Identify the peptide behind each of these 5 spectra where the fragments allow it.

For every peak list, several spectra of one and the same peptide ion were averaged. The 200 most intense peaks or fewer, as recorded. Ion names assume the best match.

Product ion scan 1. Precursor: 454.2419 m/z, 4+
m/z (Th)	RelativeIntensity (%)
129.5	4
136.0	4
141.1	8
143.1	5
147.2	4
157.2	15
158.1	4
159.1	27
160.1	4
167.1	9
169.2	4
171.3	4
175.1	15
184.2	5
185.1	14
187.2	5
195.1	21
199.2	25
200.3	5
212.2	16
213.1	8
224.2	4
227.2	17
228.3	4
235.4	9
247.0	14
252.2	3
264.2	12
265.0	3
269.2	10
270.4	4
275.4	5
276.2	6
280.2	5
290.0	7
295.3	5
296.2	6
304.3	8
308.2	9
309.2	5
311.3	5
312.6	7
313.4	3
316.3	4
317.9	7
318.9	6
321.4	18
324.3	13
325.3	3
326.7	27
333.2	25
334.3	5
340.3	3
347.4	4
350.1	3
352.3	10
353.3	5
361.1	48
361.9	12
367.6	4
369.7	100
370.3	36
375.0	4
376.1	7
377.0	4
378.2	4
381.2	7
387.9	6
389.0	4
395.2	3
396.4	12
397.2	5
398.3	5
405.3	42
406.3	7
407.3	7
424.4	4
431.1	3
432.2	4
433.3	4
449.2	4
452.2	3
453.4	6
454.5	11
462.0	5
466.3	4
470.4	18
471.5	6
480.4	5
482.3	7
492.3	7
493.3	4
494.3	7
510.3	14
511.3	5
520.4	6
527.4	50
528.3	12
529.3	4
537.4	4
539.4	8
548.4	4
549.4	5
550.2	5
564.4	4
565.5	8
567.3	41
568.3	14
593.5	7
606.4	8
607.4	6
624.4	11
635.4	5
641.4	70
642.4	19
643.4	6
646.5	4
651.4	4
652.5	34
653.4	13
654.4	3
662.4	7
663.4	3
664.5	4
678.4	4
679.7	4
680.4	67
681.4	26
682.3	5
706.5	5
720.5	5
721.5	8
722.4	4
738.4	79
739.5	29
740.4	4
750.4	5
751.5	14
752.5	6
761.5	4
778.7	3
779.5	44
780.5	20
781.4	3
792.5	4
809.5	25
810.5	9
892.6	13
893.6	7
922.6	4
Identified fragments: y7^2 = 369.7, y7 = 738.4, y6 = 641.4, b6 = 680.4, y5 = 527.4, b7 = 779.5, y8^2 = 405.3, b5 = 567.3, y7 iso1 = 739.5, imm W = 159.1, b6 iso1 = 681.4, y8 = 809.5, y3 = 333.2, b7 iso1 = 780.5, y6 iso1 = 642.4, y6^2 = 321.4, y4 = 470.4, y1-H2O = 157.2, y1 = 175.1, b4 = 510.3, b5 iso1 = 568.3, a7 = 751.5, b8 = 892.6, y5^2 = 264.2, y5 iso1 = 528.3, y6-NH3 or y12^2 = 624.4, y8 iso1 = 810.5, b8 iso1 = 893.6, y2 = 276.2, y4 iso1 = 471.5, b4 iso1 = 511.3, b2 = 187.2, y9 = 922.6
Putative peptide: DAWHGLVLLAPNGHGTR
How sure: 0.99

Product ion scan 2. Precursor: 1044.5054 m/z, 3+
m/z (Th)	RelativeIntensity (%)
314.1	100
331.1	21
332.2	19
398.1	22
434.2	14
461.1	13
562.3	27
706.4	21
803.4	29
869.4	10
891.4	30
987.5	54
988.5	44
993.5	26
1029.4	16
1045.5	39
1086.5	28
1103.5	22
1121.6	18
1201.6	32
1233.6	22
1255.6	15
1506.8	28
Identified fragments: b3 = 314.1, y9 = 891.4, y15 = 1506.8, y6 = 562.3, y12 = 1233.6, y11-NH3 = 1103.5, y4 = 434.2, b8-NH3 = 869.4
Putative peptide: ALEIPAYQDNPQDGISGELQTEEAAGVSTK
How sure: 0.60

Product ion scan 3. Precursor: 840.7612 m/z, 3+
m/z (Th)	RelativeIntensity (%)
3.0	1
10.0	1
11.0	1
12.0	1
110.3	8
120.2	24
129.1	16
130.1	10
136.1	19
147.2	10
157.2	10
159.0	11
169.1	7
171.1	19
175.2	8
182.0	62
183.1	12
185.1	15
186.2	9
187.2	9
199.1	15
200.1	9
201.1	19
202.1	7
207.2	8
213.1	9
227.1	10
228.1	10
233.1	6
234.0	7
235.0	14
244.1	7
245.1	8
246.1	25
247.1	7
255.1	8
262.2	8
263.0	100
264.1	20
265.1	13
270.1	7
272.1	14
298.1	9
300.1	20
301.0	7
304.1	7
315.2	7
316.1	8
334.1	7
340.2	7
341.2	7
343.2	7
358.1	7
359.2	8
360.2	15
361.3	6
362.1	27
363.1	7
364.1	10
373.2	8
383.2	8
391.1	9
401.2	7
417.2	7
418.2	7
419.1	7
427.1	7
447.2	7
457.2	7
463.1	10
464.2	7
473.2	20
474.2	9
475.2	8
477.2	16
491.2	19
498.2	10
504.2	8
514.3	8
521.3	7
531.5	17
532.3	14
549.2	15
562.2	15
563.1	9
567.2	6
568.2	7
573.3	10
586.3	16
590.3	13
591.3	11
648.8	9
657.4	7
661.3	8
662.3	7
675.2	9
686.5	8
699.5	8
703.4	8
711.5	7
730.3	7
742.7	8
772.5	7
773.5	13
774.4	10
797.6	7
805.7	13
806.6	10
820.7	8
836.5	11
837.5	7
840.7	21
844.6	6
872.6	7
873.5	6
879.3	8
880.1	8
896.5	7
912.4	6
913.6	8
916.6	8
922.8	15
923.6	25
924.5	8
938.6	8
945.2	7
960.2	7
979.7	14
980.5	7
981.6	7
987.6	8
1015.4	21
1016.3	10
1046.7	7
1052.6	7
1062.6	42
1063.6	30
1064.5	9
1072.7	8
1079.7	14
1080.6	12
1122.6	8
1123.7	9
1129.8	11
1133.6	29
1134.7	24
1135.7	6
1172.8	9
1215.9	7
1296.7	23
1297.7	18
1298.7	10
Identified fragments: b2 = 263.0, b3^2 = 182.0, y9 = 1062.6, y9 iso1 = 1063.6, y10 = 1133.6, b3 = 362.1, y2 = 246.1, y16^2 = 923.6, imm F = 120.2, y10 iso1 = 1134.7, y11 = 1296.7, y4 = 473.2, b4 = 491.2, imm Y = 136.1, y11 iso1 = 1297.7, y5 = 586.3, b5 = 562.2, y3 = 360.2, a2 = 235.0, y20^2 = 1129.8, y7 = 836.5, y2-H2O = 228.1, y1 = 147.2, y11^2 = 648.8, y4 iso1 = 474.2, b6 = 675.2, y15^2 = 880.1, y6 = 699.5, b2-H2O = 245.1, b3 iso1 = 363.1, y7 iso1 = 837.5, y3-NH3 = 343.2, a3 = 334.1
Putative peptide: DM(+15.99)VEAISFSN(+0.98)LYAPEHLIINVK
How sure: 0.99

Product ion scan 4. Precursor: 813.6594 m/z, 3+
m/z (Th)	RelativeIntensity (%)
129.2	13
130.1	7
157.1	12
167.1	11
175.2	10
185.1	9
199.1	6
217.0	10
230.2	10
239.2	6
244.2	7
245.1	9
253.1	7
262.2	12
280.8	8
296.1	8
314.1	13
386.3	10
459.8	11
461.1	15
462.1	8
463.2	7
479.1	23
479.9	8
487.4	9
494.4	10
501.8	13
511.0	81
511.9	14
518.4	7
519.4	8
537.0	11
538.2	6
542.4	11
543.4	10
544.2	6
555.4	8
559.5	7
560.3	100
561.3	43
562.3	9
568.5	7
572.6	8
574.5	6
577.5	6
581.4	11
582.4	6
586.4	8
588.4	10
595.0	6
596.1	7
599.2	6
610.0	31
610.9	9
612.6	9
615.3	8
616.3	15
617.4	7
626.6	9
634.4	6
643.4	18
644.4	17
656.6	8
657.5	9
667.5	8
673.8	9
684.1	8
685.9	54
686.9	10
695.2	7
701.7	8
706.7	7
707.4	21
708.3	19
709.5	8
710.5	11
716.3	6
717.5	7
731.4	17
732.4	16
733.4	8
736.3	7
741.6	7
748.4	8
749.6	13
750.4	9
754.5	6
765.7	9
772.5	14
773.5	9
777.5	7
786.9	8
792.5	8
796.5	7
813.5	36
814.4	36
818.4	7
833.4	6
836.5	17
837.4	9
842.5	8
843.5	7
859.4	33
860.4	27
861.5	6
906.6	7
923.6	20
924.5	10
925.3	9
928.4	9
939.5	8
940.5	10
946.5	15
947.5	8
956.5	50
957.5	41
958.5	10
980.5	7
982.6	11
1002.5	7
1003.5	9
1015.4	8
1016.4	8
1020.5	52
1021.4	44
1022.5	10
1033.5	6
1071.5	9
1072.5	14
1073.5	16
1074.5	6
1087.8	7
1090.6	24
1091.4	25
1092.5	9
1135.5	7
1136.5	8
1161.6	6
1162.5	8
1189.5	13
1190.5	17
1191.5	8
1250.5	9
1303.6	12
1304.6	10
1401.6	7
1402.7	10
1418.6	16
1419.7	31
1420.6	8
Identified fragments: y5 = 560.3, y9^2 = 511.0, y9 = 1020.5, y5 iso1 = 561.3, b7 = 859.4, b13 = 1419.7, b10 = 1090.6, y6 = 707.4, y8 = 923.6, y7 = 836.5, b6 = 731.4, b10-NH3 = 1073.5, b5 = 616.3, b8 = 946.5, b10-H2O = 1072.5, b11 = 1189.5, y2 = 262.2, b13^2 = 710.5, y1 = 175.2, y8 iso1 = 924.5, b17^2 = 940.5, y7 iso1 = 837.4, y9-NH3 = 1003.5, b8-H2O = 928.4, b8 iso1 = 947.5, b13 iso1 = 1420.6, y5^2 = 280.8, y21^2 = 1162.5, b9-H2O = 1015.4, y7-H2O = 818.4, y10 = 1135.5, y9-H2O = 1002.5, b13-H2O = 1401.6, y2-H2O = 244.2, b5 iso1 = 617.4, b9 = 1033.5, b10-NH3 iso1 = 1074.5
Putative peptide: DESFHDQSSGVN(+0.98)DPSEM(+15.99)PSNSR
How sure: 0.55
Other contenders: DESFHDQSSGVNDPSEM(+15.99)PSN(+0.98)SR, probability 0.40
Same sequence; the site is what is uncertain.

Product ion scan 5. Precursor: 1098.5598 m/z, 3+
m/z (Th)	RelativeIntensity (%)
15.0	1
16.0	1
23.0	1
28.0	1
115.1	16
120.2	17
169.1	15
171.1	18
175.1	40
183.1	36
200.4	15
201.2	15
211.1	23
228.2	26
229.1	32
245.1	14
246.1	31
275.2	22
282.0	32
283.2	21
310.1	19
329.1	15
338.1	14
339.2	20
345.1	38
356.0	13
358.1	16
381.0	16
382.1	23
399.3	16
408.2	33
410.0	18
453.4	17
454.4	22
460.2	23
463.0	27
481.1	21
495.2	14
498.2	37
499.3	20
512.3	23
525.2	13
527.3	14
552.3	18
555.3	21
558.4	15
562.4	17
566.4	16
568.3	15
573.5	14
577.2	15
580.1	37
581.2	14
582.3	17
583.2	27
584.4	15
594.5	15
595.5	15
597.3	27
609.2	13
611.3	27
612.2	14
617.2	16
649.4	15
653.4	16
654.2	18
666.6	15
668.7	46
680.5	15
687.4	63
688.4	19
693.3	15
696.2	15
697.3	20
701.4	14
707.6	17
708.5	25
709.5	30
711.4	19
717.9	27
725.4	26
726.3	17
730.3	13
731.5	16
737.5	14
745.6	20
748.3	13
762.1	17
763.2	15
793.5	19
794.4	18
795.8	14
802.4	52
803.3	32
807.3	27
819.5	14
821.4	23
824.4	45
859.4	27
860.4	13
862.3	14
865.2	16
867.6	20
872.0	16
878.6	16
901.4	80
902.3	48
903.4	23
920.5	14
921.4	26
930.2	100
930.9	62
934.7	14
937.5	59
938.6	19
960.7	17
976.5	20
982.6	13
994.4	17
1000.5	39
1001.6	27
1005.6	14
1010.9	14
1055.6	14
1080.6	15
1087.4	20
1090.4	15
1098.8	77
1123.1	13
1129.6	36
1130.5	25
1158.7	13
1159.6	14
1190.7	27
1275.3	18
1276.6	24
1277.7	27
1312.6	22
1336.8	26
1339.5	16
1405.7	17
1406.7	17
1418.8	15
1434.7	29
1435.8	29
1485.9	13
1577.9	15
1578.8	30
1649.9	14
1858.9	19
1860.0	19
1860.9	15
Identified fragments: y17^2 = 930.2, y8 = 901.4, y6 = 687.4, b10 = 937.5, y7 = 802.4, y8 iso1 = 902.3, b9 = 824.4, y1 = 175.1, y9 = 1000.5, y3 = 345.1, b6 = 498.2, y10 = 1129.6, y7 iso1 = 803.3, y2-NH3 = 229.1, y2 = 246.1, b15 = 1435.8, y27^2 = 1434.7, b9-NH3 = 807.3, y9 iso1 = 1001.6, b7 = 597.3, b8 = 725.4, y10 iso1 = 1130.5, y11 = 1276.6, y4 = 460.2, y5-H2O = 555.3, b11-H2O = 976.5, a8 = 697.3, b10 iso1 = 938.6, y17 iso1 = 1860.0, y6 iso1 = 688.4, y17 = 1858.9, y12 iso1 = 1406.7, y12 = 1405.7, b19-H2O^2 = 878.6
Putative peptide: AGPSNAVQVIGLNN(+0.98)VPLAGDEFEVVDNLDVAR
How sure: 0.65
Other contenders: AGPSNAVQVIGLN(+0.98)NVPLAGDEFEVVDNLDVAR, probability 0.30
Same sequence; the site is what is uncertain.

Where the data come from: organism=Zea mays. MS2 fragmentation method: HCD. MS2 resolution: low (0.5 m/z tolerance).